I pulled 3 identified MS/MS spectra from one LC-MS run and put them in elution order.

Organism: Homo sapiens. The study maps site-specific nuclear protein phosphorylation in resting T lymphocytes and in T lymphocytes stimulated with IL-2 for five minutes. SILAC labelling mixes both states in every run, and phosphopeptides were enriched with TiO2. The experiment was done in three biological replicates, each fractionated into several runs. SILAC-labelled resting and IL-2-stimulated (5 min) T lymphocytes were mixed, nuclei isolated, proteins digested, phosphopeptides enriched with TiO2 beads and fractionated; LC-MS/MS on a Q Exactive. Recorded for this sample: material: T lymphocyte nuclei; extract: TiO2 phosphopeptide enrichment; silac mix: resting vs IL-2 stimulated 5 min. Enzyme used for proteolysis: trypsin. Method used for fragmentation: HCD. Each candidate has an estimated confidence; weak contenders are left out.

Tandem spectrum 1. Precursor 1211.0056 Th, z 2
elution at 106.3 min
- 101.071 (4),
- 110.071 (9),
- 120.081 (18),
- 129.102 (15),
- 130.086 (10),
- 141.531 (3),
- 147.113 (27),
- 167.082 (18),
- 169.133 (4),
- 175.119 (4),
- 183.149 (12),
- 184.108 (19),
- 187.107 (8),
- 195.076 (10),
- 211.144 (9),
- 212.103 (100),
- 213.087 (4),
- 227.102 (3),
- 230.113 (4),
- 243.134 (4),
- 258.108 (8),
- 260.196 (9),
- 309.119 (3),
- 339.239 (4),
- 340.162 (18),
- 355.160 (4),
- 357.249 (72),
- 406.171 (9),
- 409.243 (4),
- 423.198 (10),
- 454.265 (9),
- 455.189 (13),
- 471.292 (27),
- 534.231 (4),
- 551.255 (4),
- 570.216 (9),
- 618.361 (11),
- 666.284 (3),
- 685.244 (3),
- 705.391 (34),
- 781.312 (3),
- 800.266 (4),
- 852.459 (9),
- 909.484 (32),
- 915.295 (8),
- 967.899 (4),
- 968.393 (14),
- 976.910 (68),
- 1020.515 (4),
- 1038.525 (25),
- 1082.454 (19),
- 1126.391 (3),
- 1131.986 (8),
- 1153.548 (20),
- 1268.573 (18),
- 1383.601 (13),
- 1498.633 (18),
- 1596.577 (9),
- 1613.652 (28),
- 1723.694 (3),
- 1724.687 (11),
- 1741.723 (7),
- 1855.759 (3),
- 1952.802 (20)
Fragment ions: y1 +K (147.113); y2 +L (260.196); y3 +P (357.249); y4 +N (471.292); y5 +F (618.361); y6 +S (705.391); y7 +F (852.459); y8 +G (909.484); y9 +E (1038.525); y10 +D (1153.548); y11 +D (1268.573); y12 +D (1383.601); y13 +D (1498.633); y14 +D (1613.652); y15 +Q (1741.723); y16 +N (1855.759); y17 +P (1952.802); y17²⁺ (976.910); y19²⁺ +PN (1082.454); y20²⁺ +V (1131.986); b2 +(+43.01)-DV (258.108); b3 +P (355.160); y1-H2O (129.102); y1-NH3 (130.086); y3-H2O (339.239); y4-NH3 (454.265); y9-H2O (1020.515); y15-H2O (1723.694); y15-NH3 (1724.687); y17-H2O²⁺ (967.899); y17-NH3²⁺ (968.393); a2 (230.113); int. PL-CO (183.149); int. PN-CO (184.108); int. PL (211.144); int. PN (212.103); int. PNQ (340.162); int. PNPN (423.198); int. PNQD (455.189); int. PNPNQ (551.255); int. PNQDD (570.216); int. PNPNQD (666.284); int. PNQDDD (685.244); immonium Q (101.071); immonium F (120.081)
Hits:
1. (+43.01)-DVPNPNQDDDDDEGFSFNPLK	99%
Calculated mass: 2420.0040 Da
Explained intensity: 87%

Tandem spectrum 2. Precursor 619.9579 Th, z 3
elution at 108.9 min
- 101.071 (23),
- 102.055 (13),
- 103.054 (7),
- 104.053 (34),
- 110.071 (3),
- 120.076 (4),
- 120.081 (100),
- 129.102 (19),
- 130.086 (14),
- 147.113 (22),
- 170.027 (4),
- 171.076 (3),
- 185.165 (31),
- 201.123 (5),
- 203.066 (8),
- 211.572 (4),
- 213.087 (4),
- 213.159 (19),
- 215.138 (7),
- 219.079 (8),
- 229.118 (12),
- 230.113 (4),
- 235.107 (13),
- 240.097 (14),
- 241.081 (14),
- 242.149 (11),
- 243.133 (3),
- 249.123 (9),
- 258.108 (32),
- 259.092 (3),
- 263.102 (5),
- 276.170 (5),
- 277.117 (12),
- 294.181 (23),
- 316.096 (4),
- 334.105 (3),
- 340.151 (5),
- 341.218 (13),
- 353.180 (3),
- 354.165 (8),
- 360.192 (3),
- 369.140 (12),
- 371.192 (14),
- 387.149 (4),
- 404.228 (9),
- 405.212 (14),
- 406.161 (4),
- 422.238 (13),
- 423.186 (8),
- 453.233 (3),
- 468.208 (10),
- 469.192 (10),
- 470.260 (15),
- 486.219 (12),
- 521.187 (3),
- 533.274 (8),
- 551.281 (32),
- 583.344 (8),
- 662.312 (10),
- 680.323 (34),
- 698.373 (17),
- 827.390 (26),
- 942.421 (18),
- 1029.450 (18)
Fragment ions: y1 +K (147.113); y2 +F (294.181); y3 +Q (422.238); y4 +E (551.281); y5 +E (680.323); y6 +F (827.390); y7 +D (942.421); y8 +S (1029.450); b2 +VL (213.159); b3 +Q (341.218); b4 +E (470.260); b5 +L (583.344); b6 +D (698.373); y1-H2O (129.102); y1-NH3 (130.086); y2-H2O (276.170); y3-H2O (404.228); y3-NH3 (405.212); y4-H2O (533.274); y5-H2O (662.312); b4-NH3 (453.233); a2 (185.165); int. LD-CO (201.123); int. SD (203.066); int. EL-CO (215.138); int. MS (219.079); int. LD (229.118); int. QE-CO (230.113); int. DF-CO (235.107); int. QE-H2O (240.097); int. EE-H2O (241.081); int. LQ (242.149); int. EL (243.133); int. FE-CO (249.123); int. QE (258.108); int. EE (259.092); int. DF (263.102); int. FE (277.117); int. DMS-H2O (316.096); int. DMS (334.105); int. LQE-H2O (353.180); int. EEQ-H2O (369.140); int. LQE (371.192); int. EEQ (387.149); int. FEE (406.161); int. QELD (486.219); int. DFEE (521.187); immonium Q (101.071); immonium E (102.055); immonium M (104.053); immonium F (120.081)
Hits:
1. VLQELDMSDFEEQFK	99%
Calculated mass: 1856.8502 Da
Explained intensity: 91%

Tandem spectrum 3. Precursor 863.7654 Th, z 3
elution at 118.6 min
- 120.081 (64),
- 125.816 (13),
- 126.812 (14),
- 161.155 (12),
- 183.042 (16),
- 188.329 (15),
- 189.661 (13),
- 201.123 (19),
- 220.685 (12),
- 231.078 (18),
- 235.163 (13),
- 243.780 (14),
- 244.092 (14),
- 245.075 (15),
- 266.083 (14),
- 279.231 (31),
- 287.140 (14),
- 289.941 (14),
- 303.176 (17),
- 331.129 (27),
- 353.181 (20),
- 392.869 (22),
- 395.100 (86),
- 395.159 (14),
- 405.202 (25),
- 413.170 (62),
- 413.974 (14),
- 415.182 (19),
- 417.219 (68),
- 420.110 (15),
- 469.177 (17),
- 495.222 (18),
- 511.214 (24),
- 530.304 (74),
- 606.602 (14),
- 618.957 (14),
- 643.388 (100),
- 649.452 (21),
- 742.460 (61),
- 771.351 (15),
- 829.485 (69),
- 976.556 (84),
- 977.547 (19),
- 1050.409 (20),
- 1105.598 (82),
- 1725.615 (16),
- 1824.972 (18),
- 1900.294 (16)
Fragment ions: y2 +QR (303.176); y3 +N (417.219); y4 +L (530.304); y5 +I (643.388); y6 +V (742.460); y7 +S (829.485); y8 +F (976.556); y9 +E (1105.598); b7 (771.351); b5-H2O (511.214); a2 (201.123); int. QD (244.092); int. DE (245.075); int. DGIE (415.182); immonium F (120.081)
Hits:
1. EVQDGIELQAGDEVEFSVILNQR picked at isotope +1	90%
Calculated mass: 2587.2766 Da
Explained intensity: 52%